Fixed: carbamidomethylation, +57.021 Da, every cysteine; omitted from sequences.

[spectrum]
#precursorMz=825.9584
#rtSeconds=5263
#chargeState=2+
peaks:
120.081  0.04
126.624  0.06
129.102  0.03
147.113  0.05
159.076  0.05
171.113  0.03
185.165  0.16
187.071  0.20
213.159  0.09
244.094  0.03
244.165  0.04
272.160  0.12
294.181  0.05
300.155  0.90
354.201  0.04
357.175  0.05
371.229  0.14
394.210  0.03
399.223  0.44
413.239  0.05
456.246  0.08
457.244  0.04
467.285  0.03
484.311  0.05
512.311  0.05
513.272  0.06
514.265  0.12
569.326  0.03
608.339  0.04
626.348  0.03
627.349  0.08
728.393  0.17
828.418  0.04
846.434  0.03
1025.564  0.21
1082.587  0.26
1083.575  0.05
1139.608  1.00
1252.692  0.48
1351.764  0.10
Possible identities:
1. GEIVIGGPTVTLGYFK [0.99]
Formula: C78H123N17O22
Monoisotopic mass: 1649.9029 Da
Bond coverage: 12 of 15
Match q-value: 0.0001
Observed mass: 1649.902 Da
Fragment matches: 147.113 y1, 294.181 y2, 457.244 y3, 514.265 y4, 627.349 y5, 728.393 y6, 1025.564 y9, 1082.587 y10, 1139.608 y11, 1252.692 y12, 1351.764 y13, 187.071 b2, 300.155 b3, 399.223 b4, 512.311 b5, 569.326 b6, 626.348 b7, 129.102 y1-18, 456.246 y8-17^2+, 608.339 b7-18, 159.076 a2, 272.160 a3, 371.229 a4, 484.311 a5, 171.113 internal-IG, 185.165 internal-IV-28, 213.159 internal-IV, 120.081 immonium F

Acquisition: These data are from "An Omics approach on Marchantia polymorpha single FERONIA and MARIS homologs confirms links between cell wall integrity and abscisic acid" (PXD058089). The biological source of the sample is Marchantia polymorpha. Protein cleavage by trypsin. Run on Q Exactive Plus, fragmented with HCD.